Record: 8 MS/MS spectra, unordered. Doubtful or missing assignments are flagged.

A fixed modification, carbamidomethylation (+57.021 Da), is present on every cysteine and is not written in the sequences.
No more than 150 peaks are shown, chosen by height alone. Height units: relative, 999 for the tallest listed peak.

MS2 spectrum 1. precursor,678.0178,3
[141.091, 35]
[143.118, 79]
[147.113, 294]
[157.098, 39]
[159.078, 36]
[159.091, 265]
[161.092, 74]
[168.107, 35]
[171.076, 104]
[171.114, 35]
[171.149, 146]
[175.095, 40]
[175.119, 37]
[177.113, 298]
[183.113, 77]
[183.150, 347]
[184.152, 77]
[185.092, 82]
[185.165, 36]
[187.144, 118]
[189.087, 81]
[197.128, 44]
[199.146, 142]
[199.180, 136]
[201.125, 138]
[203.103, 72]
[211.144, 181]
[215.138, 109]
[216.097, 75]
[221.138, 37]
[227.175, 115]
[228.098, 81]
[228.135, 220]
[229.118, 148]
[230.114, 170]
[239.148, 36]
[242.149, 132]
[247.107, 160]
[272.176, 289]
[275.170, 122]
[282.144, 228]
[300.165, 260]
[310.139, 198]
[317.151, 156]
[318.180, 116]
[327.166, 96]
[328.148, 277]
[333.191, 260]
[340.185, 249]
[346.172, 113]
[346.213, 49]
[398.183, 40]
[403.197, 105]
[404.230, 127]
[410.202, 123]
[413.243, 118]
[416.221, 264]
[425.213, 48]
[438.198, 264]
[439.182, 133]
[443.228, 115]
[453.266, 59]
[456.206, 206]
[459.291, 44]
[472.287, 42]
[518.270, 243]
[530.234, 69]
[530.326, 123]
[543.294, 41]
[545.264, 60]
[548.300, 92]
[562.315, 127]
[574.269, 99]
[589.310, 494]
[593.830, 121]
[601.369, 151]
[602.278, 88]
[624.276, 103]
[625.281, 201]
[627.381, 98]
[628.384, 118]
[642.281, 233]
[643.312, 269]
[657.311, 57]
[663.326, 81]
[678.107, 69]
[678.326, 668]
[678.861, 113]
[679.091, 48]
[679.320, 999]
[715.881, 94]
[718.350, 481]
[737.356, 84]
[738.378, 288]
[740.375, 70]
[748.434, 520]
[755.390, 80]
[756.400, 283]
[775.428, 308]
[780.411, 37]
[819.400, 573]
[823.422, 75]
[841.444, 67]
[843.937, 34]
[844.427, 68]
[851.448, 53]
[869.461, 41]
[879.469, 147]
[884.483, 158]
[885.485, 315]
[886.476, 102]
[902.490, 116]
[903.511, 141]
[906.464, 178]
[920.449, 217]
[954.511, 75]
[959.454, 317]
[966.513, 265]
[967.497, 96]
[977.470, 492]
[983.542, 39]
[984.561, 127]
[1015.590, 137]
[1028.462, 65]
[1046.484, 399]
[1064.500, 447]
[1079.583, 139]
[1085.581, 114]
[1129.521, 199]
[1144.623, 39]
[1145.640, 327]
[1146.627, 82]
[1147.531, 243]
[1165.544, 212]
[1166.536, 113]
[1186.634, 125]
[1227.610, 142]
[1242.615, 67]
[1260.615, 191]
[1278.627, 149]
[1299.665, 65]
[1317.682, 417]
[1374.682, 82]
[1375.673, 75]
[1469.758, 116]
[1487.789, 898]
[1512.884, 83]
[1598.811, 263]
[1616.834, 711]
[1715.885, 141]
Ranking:
  (+27.99)-FAVGALAFDEVSTAVEHLK - 0.40
Interpreted peaks: 147.113 (y1), 884.483 (y8), 983.542 (y9), 1227.610 (y11), 1374.682 (y12), 843.937 (y16^2+), 247.107 (b2), 346.172 (b3), 403.197 (b4), 920.449 (b9), 340.185 (y6-NH3^2+), 780.411 (y7-NH3), 966.513 (y9-NH3), 318.180 (a3)

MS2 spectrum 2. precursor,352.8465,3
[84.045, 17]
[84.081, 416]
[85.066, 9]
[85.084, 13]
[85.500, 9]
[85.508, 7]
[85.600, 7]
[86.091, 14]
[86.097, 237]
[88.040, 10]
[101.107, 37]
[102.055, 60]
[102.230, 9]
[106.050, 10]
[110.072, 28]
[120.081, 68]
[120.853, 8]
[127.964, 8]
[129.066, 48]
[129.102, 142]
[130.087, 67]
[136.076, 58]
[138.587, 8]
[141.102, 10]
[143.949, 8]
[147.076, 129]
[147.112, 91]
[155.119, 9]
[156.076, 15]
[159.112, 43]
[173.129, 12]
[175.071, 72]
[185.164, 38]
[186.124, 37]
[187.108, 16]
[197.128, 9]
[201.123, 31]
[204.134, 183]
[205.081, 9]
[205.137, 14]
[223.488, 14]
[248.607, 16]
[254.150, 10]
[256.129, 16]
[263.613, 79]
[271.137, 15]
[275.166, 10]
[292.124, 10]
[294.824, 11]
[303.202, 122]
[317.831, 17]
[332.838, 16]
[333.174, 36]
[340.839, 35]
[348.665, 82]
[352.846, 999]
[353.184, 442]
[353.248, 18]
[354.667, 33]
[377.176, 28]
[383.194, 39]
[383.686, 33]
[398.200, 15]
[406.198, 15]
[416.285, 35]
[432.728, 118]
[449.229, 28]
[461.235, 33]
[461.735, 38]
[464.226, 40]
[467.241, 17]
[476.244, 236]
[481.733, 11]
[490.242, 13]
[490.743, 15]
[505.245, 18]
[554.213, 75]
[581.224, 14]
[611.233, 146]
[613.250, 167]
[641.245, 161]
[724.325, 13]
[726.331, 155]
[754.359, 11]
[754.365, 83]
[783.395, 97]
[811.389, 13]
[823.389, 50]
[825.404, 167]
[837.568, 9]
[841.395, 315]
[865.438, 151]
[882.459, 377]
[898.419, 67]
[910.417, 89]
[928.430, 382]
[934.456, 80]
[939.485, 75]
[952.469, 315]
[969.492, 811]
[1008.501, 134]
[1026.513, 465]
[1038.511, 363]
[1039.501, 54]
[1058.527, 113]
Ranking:
  SSVLESIVGK plus a calcium ion in place of two protons (+37.947 Da), site not determined - 0.90
Interpreted peaks: 147.112 (y1), 204.134 (y2), 303.202 (y3), 416.285 (y4), 783.395 (y7), 882.459 (y8), 294.824 (y8^3+), 969.492 (y9), 175.071 (b2), 554.213 (b5), 641.245 (b6), 910.417 (b9), 129.102 (y1-H2O), 130.087 (y1-NH3), 186.124 (y2-H2O), 187.108 (y2-NH3), 383.194 (y7-H2O^2+), 383.686 (y7-NH3^2+), 865.438 (y8-NH3), 432.728 (y8-H2O^2+), 952.469 (y9-NH3), 476.244 (y9-H2O^2+), 256.129 (b3-H2O), 147.076 (a2), 613.250 (a6), 352.846 (p^3+), 173.129 (internal-SI-CO), 201.123 (internal-SI), 84.081 (immonium K-NH3), 86.097 (immonium L/I), 101.107 (immonium K), 85.084 (immonium K-NH3 isotope), 205.137 (y2 isotope), 353.184 (p^3+ isotope)

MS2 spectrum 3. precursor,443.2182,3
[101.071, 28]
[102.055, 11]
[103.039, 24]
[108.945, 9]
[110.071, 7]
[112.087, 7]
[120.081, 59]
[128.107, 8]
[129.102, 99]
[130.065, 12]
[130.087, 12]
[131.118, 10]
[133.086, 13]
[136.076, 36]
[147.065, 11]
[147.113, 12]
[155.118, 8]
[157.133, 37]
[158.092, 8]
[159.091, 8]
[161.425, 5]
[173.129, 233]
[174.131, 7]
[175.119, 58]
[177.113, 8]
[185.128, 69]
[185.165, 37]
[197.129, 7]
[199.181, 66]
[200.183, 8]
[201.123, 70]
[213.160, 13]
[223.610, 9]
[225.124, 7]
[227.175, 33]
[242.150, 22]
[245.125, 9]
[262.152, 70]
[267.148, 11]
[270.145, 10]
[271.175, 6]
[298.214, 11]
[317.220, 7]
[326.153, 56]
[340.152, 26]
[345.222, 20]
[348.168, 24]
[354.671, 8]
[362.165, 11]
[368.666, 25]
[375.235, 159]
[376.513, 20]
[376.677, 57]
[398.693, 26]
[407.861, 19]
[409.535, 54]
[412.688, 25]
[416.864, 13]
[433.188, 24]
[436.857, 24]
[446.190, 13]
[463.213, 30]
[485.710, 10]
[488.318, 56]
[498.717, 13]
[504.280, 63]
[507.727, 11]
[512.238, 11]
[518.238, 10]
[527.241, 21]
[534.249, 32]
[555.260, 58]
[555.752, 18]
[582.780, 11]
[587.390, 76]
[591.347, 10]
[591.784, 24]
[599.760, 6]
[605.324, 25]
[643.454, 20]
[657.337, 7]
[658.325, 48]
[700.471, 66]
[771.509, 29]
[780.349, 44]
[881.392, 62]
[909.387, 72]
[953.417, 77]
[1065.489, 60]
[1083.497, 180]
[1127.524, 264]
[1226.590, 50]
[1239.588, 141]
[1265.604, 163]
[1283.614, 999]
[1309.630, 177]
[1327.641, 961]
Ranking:
  TVLELETELSR with a calcium ion in place of two protons (+37.947 Da) (unlocalised) - 0.90
Interpreted peaks: 175.119 (y1), 262.152 (y2), 375.235 (y3), 504.280 (y4), 605.324 (y5), 507.727 (y8^2+), 1127.524 (y9), 376.513 (y9^3+), 1226.590 (y10), 409.535 (y10^3+), 201.123 (b2), 953.417 (b8), 158.092 (y1-NH3), 245.125 (y2-NH3), 498.717 (y8-H2O^2+), 555.260 (y9-H2O^2+), 555.752 (y9-NH3^2+), 173.129 (a2), 1327.641 (p), 102.055 (immonium E), 112.087 (immonium R-NH3), 174.131 (a2 isotope)

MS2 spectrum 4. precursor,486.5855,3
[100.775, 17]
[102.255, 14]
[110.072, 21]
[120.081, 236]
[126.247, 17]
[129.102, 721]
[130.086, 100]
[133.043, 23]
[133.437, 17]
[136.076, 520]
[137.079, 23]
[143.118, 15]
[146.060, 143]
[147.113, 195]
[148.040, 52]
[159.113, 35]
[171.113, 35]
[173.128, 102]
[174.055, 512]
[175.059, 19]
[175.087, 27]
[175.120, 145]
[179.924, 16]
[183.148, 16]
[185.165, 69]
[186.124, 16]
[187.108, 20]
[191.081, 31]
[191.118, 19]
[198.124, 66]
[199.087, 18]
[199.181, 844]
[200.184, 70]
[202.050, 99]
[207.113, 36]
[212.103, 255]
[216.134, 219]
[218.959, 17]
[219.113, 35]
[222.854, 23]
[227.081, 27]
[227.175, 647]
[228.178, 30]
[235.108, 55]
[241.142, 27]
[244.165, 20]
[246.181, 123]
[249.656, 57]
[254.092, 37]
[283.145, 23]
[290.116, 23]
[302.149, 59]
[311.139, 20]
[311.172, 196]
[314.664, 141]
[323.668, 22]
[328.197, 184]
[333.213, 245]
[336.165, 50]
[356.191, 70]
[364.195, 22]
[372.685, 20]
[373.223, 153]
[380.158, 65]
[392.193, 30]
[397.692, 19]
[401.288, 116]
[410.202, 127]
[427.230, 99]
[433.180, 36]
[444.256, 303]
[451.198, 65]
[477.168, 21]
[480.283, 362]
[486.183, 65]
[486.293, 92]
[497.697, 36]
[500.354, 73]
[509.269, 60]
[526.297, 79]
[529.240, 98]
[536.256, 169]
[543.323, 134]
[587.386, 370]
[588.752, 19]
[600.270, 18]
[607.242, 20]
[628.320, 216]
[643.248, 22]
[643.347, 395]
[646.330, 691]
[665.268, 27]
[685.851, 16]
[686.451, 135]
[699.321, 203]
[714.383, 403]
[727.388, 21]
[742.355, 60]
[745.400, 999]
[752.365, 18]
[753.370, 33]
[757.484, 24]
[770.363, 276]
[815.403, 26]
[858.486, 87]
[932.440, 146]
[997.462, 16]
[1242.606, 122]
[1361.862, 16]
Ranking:
  SKPNVW(+31.99)AYFSVK - 0.90
Interpreted peaks: 147.113 (y1), 246.181 (y2), 333.213 (y3), 480.283 (y4), 643.347 (y5), 714.383 (y6), 932.440 (y7), 1242.606 (y10), 685.851 (y11^2+), 216.134 (b2), 427.230 (b4), 526.297 (b5), 372.685 (b6^2+), 815.403 (b7), 129.102 (y1-H2O), 130.086 (y1-NH3), 198.124 (b2-H2O), 410.202 (b4-NH3), 509.269 (b5-NH3), 311.172 (internal-PNV), 529.240 (internal-PNVW(+31.99)), 120.081 (immonium F), 136.076 (immonium Y), 137.079 (immonium Y isotope)

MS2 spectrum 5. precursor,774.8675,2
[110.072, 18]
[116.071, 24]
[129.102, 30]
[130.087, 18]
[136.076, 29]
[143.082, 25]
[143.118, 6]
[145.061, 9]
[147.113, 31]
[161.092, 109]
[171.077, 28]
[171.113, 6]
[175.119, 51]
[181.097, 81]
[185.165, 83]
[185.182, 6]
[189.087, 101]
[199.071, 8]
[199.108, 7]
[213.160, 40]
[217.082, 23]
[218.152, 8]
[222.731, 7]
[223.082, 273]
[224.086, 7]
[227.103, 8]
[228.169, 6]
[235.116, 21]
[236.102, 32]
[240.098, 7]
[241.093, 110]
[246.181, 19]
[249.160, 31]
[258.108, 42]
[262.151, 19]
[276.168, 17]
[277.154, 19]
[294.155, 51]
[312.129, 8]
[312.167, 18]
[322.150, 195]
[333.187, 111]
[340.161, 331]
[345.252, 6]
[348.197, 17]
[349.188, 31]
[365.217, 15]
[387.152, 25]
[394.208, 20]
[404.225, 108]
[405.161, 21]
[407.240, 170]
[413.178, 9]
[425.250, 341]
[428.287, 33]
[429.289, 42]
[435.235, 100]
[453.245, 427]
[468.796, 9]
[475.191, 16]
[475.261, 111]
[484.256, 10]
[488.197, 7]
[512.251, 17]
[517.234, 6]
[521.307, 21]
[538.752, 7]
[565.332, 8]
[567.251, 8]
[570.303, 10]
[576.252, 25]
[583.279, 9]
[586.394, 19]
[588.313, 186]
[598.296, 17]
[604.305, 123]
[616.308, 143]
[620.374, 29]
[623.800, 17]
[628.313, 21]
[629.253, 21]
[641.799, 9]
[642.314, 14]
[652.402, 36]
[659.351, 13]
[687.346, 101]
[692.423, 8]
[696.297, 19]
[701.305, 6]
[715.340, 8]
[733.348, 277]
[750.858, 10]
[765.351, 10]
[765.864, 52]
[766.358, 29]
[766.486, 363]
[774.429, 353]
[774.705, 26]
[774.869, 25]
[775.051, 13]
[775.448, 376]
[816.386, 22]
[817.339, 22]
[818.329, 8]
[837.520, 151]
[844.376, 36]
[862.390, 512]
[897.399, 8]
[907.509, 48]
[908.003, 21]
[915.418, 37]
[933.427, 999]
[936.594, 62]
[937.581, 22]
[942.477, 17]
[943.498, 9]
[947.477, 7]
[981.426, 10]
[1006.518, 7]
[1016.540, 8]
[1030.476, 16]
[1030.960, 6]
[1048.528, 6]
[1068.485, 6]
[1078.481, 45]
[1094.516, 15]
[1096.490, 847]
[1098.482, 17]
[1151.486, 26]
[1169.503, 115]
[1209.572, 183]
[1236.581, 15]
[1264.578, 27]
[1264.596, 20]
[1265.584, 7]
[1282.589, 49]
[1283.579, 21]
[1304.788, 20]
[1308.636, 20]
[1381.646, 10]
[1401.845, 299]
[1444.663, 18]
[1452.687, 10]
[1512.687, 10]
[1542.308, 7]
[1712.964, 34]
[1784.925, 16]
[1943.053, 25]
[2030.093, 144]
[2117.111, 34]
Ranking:
  SH(+15.99)VIYAEEEAAGTR - 0.75
Interpreted peaks: 175.119 (y1), 276.168 (y2), 333.187 (y3), 404.225 (y4), 475.261 (y5), 604.305 (y6), 733.348 (y7), 862.390 (y8), 933.427 (y9), 1096.490 (y10), 1209.572 (y11), 1308.636 (y12), 241.093 (b2), 340.161 (b3), 453.245 (b4), 616.308 (b5), 687.346 (b6), 816.386 (b7), 715.340 (y7-H2O), 844.376 (y8-H2O), 915.418 (y9-H2O), 1078.481 (y10-H2O), 1444.663 (y13-NH3), 223.082 (b2-H2O), 322.150 (b3-H2O), 435.235 (b4-H2O), 598.296 (b5-H2O), 312.167 (a3), 425.250 (a4), 588.313 (a5), 659.351 (a6), 765.864 (p-H2O^2+), 774.869 (p^2+), 143.082 (internal-AA), 185.165 (internal-VI-CO), 213.160 (internal-VI), 249.160 (internal-IY-CO), 277.154 (internal-IY), 110.072 (immonium H), 136.076 (immonium Y), 224.086 (b2-H2O isotope)

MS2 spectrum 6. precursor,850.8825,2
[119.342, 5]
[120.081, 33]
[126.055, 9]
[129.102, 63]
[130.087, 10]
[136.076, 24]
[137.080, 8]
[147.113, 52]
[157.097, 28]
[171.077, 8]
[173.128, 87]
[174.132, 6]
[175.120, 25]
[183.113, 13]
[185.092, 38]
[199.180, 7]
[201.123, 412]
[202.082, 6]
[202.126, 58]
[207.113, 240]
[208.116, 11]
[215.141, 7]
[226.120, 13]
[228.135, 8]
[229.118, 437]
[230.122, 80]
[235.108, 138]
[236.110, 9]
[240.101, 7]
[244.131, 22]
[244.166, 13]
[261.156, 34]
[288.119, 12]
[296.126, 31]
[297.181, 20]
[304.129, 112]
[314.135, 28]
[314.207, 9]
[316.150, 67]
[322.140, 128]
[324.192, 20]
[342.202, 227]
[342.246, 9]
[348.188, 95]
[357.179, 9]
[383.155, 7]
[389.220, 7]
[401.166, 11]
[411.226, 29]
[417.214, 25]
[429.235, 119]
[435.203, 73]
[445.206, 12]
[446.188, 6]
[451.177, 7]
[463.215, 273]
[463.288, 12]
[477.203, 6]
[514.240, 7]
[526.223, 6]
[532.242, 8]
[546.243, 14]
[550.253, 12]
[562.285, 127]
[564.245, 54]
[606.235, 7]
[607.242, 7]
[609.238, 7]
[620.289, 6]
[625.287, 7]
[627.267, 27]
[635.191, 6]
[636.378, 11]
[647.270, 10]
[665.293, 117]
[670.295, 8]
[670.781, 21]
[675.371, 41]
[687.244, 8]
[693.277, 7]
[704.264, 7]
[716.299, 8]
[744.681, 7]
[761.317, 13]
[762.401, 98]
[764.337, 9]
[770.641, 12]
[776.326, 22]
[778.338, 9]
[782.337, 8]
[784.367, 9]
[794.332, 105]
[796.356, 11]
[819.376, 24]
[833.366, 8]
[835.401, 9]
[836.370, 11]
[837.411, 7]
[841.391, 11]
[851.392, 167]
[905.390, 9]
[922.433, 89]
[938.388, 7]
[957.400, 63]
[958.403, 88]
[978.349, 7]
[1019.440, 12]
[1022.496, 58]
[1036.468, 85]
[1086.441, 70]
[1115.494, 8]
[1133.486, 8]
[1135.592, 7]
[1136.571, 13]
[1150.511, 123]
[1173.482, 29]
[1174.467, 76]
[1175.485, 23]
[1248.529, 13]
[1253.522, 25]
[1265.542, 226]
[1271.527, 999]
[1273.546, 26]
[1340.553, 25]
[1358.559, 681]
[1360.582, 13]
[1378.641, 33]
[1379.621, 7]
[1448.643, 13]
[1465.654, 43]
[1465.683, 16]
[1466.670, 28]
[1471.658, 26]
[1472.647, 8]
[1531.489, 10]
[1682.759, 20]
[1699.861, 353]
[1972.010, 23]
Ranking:
  SFSLDNNCSLVDSNK as its M+1 isotope - 0.99
Interpreted peaks: 147.113 (y1), 261.156 (y2), 348.188 (y3), 463.215 (y4), 562.285 (y5), 675.371 (y6), 762.401 (y7), 922.433 (y8), 1036.468 (y9), 1150.511 (y10), 1265.542 (y11), 1378.641 (y12), 1465.654 (y13), 235.108 (b2), 322.140 (b3), 550.253 (b5), 778.338 (b7), 129.102 (y1-H2O), 130.087 (y1-NH3), 244.131 (y2-NH3), 445.206 (y4-H2O), 446.188 (y4-NH3), 1019.440 (y9-NH3), 1133.486 (y10-NH3), 1248.529 (y11-NH3), 1448.643 (y13-NH3), 304.129 (b3-H2O), 417.214 (b4-H2O), 532.242 (b5-H2O), 647.270 (b6-NH3), 761.317 (b7-NH3), 207.113 (a2), 316.150 (internal-SLD), 120.081 (immonium F), 208.116 (a2 isotope), 236.110 (b2 isotope), 1466.670 (y13 isotope)

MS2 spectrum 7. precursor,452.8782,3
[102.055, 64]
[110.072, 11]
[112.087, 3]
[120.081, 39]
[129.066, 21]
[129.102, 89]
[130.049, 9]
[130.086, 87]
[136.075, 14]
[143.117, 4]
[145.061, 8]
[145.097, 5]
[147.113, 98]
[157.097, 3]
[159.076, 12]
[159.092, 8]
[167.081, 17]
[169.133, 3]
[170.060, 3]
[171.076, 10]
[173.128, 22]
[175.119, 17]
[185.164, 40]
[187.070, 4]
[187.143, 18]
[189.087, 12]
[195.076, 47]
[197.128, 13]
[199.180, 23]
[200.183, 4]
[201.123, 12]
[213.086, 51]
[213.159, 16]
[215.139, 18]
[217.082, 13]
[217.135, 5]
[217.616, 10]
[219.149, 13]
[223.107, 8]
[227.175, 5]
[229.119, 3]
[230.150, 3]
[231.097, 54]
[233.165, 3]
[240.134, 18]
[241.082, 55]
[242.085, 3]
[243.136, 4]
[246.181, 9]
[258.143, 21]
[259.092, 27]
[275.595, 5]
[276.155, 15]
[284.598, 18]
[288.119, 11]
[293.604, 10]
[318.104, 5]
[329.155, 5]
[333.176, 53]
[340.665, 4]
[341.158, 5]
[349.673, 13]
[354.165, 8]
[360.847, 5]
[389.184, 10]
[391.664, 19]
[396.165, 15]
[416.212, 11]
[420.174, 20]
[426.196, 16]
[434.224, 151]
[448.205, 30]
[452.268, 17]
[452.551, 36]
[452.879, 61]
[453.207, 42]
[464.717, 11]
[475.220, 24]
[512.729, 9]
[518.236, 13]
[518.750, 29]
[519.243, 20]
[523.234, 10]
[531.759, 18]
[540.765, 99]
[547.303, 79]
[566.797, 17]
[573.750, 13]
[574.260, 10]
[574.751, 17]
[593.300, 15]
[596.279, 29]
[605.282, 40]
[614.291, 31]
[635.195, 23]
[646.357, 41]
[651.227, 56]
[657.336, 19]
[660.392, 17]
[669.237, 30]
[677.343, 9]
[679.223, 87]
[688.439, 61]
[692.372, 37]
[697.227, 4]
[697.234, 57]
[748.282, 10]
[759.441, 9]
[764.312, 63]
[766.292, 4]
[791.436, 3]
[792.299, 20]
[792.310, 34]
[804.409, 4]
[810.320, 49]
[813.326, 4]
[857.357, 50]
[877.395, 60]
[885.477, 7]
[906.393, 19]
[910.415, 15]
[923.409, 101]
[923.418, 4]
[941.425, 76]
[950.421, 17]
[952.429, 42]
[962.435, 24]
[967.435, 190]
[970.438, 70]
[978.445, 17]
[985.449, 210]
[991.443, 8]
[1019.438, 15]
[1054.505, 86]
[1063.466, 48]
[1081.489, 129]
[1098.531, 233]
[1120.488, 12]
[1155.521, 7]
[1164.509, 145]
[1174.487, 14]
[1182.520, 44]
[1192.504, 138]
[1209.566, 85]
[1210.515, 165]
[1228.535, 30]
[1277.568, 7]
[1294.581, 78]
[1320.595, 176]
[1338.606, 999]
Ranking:
  EELGTELLTGEK + a calcium ion in place of two protons (+37.947 Da) (site open) - 0.90
Interpreted peaks: 147.113 (y1), 276.155 (y2), 333.176 (y3), 434.224 (y4), 217.616 (y4^2+), 547.303 (y5), 660.392 (y6), 464.717 (y8^2+), 985.449 (y9), 329.155 (y9^3+), 1098.531 (y10), 614.291 (y11^2+), 259.092 (b2), 697.234 (b6), 810.320 (b7), 923.409 (b8), 1210.515 (b11), 129.102 (y1-H2O), 130.086 (y1-NH3), 258.143 (y2-H2O), 416.212 (y4-H2O), 910.415 (y8-H2O), 967.435 (y9-H2O), 540.765 (y10-H2O^2+), 1209.566 (y11-H2O), 605.282 (y11-H2O^2+), 241.082 (b2-H2O), 354.165 (b3-H2O), 679.223 (b6-H2O), 792.310 (b7-H2O), 1063.466 (b10-H2O), 1192.504 (b11-H2O), 102.055 (a1), 231.097 (a2), 669.237 (a6), 1182.520 (a11), 452.879 (p^3+), 159.076 (internal-GT), 187.070 (internal-GE), 187.143 (internal-LT-CO), 197.128 (internal-LT-H2O), 199.180 (internal-LL-CO), 215.139 (internal-LT), 227.175 (internal-LL), 288.119 (internal-TGE), 200.183 (internal-LL-CO isotope), 242.085 (b2-H2O isotope)

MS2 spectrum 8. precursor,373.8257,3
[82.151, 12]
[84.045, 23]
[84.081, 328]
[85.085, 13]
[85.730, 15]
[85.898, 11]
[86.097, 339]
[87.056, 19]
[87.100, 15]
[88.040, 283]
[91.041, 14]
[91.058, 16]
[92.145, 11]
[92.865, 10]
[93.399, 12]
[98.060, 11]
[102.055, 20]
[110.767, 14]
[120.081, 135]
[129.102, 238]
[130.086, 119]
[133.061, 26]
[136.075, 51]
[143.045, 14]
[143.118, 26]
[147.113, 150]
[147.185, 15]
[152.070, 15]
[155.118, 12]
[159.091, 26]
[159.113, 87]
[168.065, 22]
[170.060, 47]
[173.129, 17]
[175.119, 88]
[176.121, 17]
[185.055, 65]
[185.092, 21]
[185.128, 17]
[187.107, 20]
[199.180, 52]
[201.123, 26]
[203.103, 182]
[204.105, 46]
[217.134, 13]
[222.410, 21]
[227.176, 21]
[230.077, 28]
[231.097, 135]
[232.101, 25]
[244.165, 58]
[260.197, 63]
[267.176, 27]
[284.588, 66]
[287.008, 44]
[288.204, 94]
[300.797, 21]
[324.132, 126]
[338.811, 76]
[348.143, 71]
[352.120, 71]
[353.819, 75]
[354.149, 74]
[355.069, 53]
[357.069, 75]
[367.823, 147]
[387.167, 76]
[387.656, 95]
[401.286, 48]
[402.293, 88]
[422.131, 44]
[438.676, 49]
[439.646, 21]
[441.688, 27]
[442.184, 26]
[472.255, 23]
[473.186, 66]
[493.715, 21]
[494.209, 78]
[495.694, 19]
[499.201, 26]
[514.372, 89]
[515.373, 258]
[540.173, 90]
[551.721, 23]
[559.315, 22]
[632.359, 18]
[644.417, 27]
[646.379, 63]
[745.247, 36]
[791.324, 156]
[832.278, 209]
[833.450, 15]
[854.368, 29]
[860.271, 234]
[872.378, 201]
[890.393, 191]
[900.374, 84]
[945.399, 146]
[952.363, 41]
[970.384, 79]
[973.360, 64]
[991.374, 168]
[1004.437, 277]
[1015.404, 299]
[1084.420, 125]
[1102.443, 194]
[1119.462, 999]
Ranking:
  DNVSNYELK plus a calcium ion in place of two protons (+37.947 Da), site not determined - 0.90
Interpreted peaks: 147.113 (y1), 260.197 (y2), 791.324 (y6), 890.393 (y7), 1004.437 (y8), 230.077 (b2), 860.271 (b7), 973.360 (b8), 129.102 (y1-H2O), 130.086 (y1-NH3), 387.656 (y6-NH3^2+), 872.378 (y7-H2O), 493.715 (y8-H2O^2+), 494.209 (y8-NH3^2+), 88.040 (a1), 832.278 (a7), 367.823 (p-H2O^3+), 1119.462 (p), 84.081 (immonium K-NH3), 86.097 (immonium L/I), 87.056 (immonium N), 136.075 (immonium Y), 85.085 (immonium K-NH3 isotope), 87.100 (immonium L/I isotope)

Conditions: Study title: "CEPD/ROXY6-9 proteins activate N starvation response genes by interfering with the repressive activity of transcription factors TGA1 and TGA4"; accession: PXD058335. Sample origin: Arabidopsis thaliana. The peptides come from proteins digested with trypsin. Acquisition was done on Q Exactive HF. Charge deconvolution was applied to those fragments whose charge was readable.